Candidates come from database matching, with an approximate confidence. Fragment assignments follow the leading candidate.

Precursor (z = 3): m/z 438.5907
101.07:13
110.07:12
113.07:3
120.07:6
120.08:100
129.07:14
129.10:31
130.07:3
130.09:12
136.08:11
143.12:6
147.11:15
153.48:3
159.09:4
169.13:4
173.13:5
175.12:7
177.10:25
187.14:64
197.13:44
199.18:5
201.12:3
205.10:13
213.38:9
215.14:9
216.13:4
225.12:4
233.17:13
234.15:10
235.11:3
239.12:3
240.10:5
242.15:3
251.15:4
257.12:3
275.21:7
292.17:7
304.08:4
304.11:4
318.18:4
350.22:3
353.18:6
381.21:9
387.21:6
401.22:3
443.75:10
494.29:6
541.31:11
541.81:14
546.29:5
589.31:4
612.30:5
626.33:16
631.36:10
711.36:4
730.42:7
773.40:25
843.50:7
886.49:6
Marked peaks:
m/z 120.08: immonium F
m/z 187.14: a2
m/z 197.13: b2-H2O
m/z 129.10: y1-H2O
m/z 147.11: y1
m/z 541.81: y9-NH3(2+)
m/z 101.07: immonium Q
m/z 130.09: y1-NH3
m/z 110.07: immonium H
m/z 541.31: y9-H2O(2+)
m/z 631.36: y5
m/z 234.15: y2
m/z 215.14: b2
m/z 381.21: y3
m/z 843.50: y7
m/z 730.42: y6
m/z 494.29: y4
m/z 251.15: internal HL
m/z 216.13: y2-H2O
m/z 350.22: internal LVH
m/z 235.11: internal FS
m/z 257.12: internal QQ
m/z 242.15: internal LQ
Possible identities:
1) TLQQLVHLFSK - high, 99%
Calculated monoisotopic mass: 1312.7503 Da | Share of listed intensity explained: 60% | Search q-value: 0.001 | Source protein: Adenylate kinase (adk, A0A1H4N3L5) | Residues: 108-118 | Neutral mass: 1312.750 Da

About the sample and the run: The analysed material came from Maribacter sp. MAR_2009_72. Sample details: strain: MAR_2009_72 (DSM 29384); material: cells; medium: HaHa_100V with 0.3 g/L casamino acids; treatment: galactose; dose: 2 g/L; time: harvest at OD600 0.25. The proteins underwent trypsin digestion. The mass spectrometer used was Q Exactive HF, with HCD as the fragmentation method.